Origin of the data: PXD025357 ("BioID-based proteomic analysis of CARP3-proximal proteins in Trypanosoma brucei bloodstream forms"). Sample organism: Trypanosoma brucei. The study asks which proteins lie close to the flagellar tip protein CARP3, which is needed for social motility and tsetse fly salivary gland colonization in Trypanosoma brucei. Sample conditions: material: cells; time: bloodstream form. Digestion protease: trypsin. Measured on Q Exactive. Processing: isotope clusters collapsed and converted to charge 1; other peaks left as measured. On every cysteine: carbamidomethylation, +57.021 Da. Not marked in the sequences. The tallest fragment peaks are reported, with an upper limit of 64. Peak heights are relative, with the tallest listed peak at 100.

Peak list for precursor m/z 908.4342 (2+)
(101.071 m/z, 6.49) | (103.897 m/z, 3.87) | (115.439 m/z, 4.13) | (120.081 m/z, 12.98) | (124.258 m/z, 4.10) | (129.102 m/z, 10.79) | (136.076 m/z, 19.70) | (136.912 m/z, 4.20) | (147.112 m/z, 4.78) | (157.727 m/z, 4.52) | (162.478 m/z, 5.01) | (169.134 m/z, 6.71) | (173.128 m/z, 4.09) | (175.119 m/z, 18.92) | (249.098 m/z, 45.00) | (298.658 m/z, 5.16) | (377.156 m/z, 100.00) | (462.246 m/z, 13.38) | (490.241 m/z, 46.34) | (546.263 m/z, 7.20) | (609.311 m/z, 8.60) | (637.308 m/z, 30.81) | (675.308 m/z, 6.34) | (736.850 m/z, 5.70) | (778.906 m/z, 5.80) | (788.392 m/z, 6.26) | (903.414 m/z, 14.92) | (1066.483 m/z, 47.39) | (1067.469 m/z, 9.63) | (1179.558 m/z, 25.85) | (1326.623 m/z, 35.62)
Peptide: [Gln->pyro-Glu]-QHQLFLYDLEEQNR
Estimated confidence: firm, 99%
Other candidates: none found
PTMs: cyclisation to pyroglutamate on the N-terminus
Molecular formula: C81H118N22O26
Calculated monoisotopic mass: 1814.8588 Da
Mass error: -2.7 ppm
Matched intensity: 85%
Backbone bonds with an ion: 10 of 13
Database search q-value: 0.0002
Protein match: IFT80/172/WDR35 TPR domain-containing protein (Tb10.70.6920, Q38CC3)
Position in protein: 511-524
Measured neutral mass: 1814.854 Da
Order not shown by the fragments: Q1-H2, E11-N13
Labelled peaks:
(101.071 m/z, 6.49) (imm(Q)) | (103.897 m/z, 3.87) (?) | (115.439 m/z, 4.13) (?) | (120.081 m/z, 12.98) (imm(F)) | (124.258 m/z, 4.10) (?) | (129.102 m/z, 10.79) (?) | (136.076 m/z, 19.70) (imm(Y)) | (136.912 m/z, 4.20) (?) | (147.112 m/z, 4.78) (?) | (157.727 m/z, 4.52) (?) | (162.478 m/z, 5.01) (?) | (169.134 m/z, 6.71) (?) | (173.128 m/z, 4.09) (?) | (175.119 m/z, 18.92) (y1) | (249.098 m/z, 45.00) (b2) | (298.658 m/z, 5.16) (?) | (377.156 m/z, 100.00) (b3) | (462.246 m/z, 13.38) (a4) | (490.241 m/z, 46.34) (b4) | (546.263 m/z, 7.20) (y4) | (609.311 m/z, 8.60) (a5) | (637.308 m/z, 30.81) (b5) | (675.308 m/z, 6.34) (y5) | (736.850 m/z, 5.70) (?) | (778.906 m/z, 5.80) (?) | (788.392 m/z, 6.26) (y6) | (903.414 m/z, 14.92) (y7) | (1066.483 m/z, 47.39) (y8) | (1067.469 m/z, 9.63) (?) | (1179.558 m/z, 25.85) (y9) | (1326.623 m/z, 35.62) (y10)